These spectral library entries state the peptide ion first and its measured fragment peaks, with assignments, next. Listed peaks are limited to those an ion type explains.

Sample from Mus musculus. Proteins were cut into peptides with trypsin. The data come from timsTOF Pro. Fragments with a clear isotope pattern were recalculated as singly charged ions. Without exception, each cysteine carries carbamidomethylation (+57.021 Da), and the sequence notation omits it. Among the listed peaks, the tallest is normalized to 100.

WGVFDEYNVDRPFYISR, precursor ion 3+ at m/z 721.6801
(716.008,11) <prec-NH3+++>
(782.418,5) <y6>
(942.436,5) <b15-H2O++>
(1266.653,8) <y10>
(1429.722,21) <y11>
(1558.761,70) <y12>
(1673.802,34) <y13>
(1820.858,100) <y14>
(1919.927,45) <y15>
(1976.943,98) <y16>
(2163.035,13) <prec>
Estimated confidence: very high